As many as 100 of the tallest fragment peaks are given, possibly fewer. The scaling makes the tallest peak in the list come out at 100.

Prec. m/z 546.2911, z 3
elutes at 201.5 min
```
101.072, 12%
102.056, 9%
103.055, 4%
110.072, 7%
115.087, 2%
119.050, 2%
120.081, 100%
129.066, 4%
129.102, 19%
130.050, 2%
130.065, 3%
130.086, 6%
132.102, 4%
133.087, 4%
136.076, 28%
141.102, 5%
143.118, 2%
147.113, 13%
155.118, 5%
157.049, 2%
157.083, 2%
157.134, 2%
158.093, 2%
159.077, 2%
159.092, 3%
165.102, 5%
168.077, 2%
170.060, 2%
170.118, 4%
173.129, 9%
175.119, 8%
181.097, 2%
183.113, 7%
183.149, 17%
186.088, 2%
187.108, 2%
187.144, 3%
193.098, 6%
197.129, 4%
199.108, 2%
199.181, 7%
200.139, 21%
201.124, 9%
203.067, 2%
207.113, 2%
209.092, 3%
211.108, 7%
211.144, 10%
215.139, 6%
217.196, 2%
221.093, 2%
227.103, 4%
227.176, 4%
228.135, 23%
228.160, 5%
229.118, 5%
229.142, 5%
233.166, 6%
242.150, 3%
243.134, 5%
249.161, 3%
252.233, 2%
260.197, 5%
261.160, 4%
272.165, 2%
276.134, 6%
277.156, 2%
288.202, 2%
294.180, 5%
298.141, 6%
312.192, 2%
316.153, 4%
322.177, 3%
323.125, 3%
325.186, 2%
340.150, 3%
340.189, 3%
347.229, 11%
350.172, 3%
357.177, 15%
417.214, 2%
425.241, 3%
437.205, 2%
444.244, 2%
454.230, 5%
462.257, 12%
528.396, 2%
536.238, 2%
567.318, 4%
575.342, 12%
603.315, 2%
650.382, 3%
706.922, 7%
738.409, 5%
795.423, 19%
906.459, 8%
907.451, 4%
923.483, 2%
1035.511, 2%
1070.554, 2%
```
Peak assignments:
* 147.113 = y1 +K
* 260.197 = y2 +L
* 347.229 = y3 +S
* 462.257 = y4 +D
* 575.342 = y5 +I
* 738.409 = y6 +Y
* 795.423 = y7 +G
* 923.483 = y8 +Q
* 1070.554 = y9 +F
* 228.135 = b2 +NL
* 357.177 = b3 +E
* 454.230 = b4 +P
* 567.318 = b5 +I
* 129.102 = y1-18
* 130.086 = y1-17
* 444.244 = y4-18
* 906.459 = y8-17
* 211.108 = b2-17
* 340.150 = b3-17
* 437.205 = b4-17
* 200.139 = a2
* 158.093 = int QG-28
* 173.129 = int SL-28
* 183.113 = int SL-18
* 183.149 = int PI-28
* 186.088 = int QG
* 193.098 = int GY-28
* 199.108 = int EP-28
* 201.124 = int SL
* 203.067 = int DS
* 209.092 = int EP-18
* 211.144 = int PI
* 215.139 = int LE-28
* 221.093 = int GY
* 227.103 = int EP
* 229.118 = int ID
* 233.166 = int IF-28
* 243.134 = int LE
* 249.161 = int YI-28
* 261.160 = int IF
* 276.134 = int FQ
* 277.156 = int YI
* 298.141 = int IDS-18
* 316.153 = int IDS
* 322.177 = int LEP-18
* 340.189 = int LEP
* 101.072 = imm Q
* 102.056 = imm E
* 120.081 = imm F
* 136.076 = imm Y
Sequence: NLEPIFQGYIDSLK
Confidence in the match: 0.99
Could also be: none
Chemical formula: C76H117N17O23; Monoisotopic mass: 1635.8508 Da; Error: +0.4 ppm; Protein match: Keratin, type II cytoskeletal 2 epidermal (KRT2, P35908); Residues: 224-237

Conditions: The biological material was derived from Homo sapiens. The sample: material: peripheral blood mononuclear cells; treatment: inflammatory stimulation plus dexamethasone; extract: cytoplasmic proteins. These are HCD spectra.